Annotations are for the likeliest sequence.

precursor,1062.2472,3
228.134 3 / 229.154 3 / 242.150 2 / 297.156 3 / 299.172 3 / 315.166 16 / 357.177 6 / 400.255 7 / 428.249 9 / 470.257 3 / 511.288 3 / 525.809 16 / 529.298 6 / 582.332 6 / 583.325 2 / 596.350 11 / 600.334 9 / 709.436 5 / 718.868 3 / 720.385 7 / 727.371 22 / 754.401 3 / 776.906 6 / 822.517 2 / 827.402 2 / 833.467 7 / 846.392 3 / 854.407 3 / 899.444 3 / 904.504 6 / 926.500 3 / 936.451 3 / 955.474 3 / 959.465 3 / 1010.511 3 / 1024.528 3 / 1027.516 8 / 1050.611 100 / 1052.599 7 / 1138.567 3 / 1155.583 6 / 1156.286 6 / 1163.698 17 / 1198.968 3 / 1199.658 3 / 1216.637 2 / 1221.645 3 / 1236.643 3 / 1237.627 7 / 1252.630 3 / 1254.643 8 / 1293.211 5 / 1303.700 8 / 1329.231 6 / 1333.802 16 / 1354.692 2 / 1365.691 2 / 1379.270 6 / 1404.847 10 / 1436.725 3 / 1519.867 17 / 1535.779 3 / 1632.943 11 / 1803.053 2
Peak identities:
y5	596.350
y6 +I	709.436
y7 +I	822.517
y9 +PM	1050.611
y9++	525.809
y10 +I	1163.698
y12 +GL	1333.802
y13 +A	1404.847
y14 +D	1519.867
y15 +I	1632.943
y17 +AV	1803.053
y24++	1293.211
b3 +LSN	315.166
b4 +I	428.249
b5 +T	529.298
b6 +A	600.334
b10	1027.516
b11 +Q	1155.583
b12 +V	1254.643
b3-H2O	297.156
b5-H2O	511.288
b12-H2O	1236.643
b12-NH3	1237.627
b15-NH3	1535.779
a4	400.255
internal NI	228.134
internal QL	242.150
internal VQA	299.172
internal IDAG	357.177
internal PMIIHQ	720.385
Sequence: LSNITAGNQQQVQAVIDAGLIPMIIHQLAK
Confidence in the match: fairly high, 90%
Mods: none | Formula: C140H238N40O42S | Monoisotopic mass: 3183.7438 Da | Precursor error: -7.5 ppm | Bond coverage: 17 of 29 | Observed mass: 3183.720 Da

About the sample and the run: The material is from Homo sapiens. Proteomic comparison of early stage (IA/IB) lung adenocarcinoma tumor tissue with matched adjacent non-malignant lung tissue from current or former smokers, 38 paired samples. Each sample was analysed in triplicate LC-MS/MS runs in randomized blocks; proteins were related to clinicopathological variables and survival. Sample details: material: lung tissue; clinical group: adjacent non-malignant lung tissue; method: nanoLC-MS/MS, Q Exactive Plus, data-dependent, label-free. The technique used to fragment the peptides was HCD.